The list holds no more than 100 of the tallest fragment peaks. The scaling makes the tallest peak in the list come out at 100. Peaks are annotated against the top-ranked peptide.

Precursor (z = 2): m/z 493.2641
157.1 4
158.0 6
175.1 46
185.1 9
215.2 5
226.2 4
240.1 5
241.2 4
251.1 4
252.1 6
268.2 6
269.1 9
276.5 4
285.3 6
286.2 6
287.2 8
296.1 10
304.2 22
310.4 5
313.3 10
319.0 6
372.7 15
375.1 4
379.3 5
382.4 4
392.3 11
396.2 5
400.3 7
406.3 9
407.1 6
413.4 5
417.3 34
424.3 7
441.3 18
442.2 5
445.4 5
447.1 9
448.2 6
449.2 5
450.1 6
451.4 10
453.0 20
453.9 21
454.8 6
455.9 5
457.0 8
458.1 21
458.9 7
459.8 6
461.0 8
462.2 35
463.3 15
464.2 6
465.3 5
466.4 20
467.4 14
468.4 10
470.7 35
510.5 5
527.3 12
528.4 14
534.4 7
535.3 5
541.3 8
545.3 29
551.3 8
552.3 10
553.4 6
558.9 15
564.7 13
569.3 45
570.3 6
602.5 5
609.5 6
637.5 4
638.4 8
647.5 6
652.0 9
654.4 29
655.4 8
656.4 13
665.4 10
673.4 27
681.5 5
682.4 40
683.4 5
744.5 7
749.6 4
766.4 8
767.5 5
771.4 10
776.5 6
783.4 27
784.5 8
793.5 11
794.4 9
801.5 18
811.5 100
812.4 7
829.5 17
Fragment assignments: y1 (175.1); y2 (304.2); y3 (417.3); y4 (545.3); y5 (673.4); y6 (801.5); b1 (185.1); b2 (313.3); b3 (441.3); b4 (569.3); b5 (682.4); b6 (811.5); y2-H2O (286.2); y2-NH3 (287.2); y3-NH3 (400.3); y4-H2O (527.3); y5-NH3 (656.4); b2-NH3 (296.1); b3-NH3 (424.3); b4-H2O (551.3); b4-NH3 (552.3); b5-NH3 (665.4); b6-H2O (793.5); a5 (654.4); y6-H2O or a6 (783.4); b3 13C (442.2); b4 13C (570.3); b5 13C (683.4); b6 13C (812.4)
Possible peptides:
1) (+27.99)-RQQQIER, very likely, 90%
Formula: C39H68N16O14; Matched intensity: 48%; Bond coverage: 6 of 6; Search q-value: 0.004

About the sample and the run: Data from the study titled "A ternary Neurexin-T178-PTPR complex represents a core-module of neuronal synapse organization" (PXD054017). The study covers Mus musculus and Rattus norvegicus. Recorded for this sample: material: brain membrane fraction; treatment: affinity purification with anti-CAC1E; method: Orbitrap Elite, CID top10. Protein digestion was performed with trypsin. Ions fragmented via CID. Expect fragment mass errors of up to 0.5 m/z.